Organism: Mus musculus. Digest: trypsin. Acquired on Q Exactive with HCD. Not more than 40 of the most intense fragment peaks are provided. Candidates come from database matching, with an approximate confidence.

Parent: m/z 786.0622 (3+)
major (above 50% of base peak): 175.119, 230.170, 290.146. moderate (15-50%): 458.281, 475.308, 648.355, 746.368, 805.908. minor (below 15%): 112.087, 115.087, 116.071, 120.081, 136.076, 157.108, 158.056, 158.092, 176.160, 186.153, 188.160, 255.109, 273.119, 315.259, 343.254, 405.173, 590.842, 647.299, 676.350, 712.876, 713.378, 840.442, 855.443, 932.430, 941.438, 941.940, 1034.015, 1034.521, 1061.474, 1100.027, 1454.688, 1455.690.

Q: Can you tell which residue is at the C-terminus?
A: Arginine, R.

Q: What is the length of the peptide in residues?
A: It has 15 residues.

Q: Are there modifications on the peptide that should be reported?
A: Yes, report a TMT 6/10/11-plex tag on the N-terminus, dioxidation on W3 and a TMT 6/10/11-plex tag on K5.

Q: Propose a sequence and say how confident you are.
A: {"[TMT6plex]-IDW[Dioxidation]FK[TMT6plex]DEADVLEDDR": "probable"}

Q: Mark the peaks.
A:
175.119 → y(1) +R
290.146 → y(2) +D
405.173 → y(3) +D
647.299 → y(5) +LE
746.368 → y(6) +V
932.430 → y(8) +AD
1061.474 → y(9) +E
343.254 → b(1) +[TMT6plex]-I
458.281 → b(2) +D
676.350 → b(3) +W[Dioxidation]
590.842 → b(5)++ +FK[TMT6plex]
648.355 → b(6)++ +D
712.876 → b(7)++ +E
805.908 → b(9)++ +AD
855.443 → b(10)++ +V
1034.015 → b(13)++ +LED
157.108 → y(1)-H2O
158.092 → y(1)-NH3
273.119 → y(2)-NH3
941.438 → y(13)-NH3++
315.259 → a(1)
112.087 → imm(R-NH3)
120.081 → imm(F)
230.170 → whole tag
713.378 → b(7)++ 13C
941.940 → y(13)-NH3++ 13C
1034.521 → b(13)++ 13C

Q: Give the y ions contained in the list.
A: y1, y2, y3, y5, y6, y8 and y9.

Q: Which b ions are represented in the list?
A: b1, b2, b3, b5, b6, b7, b9, b10 and b13.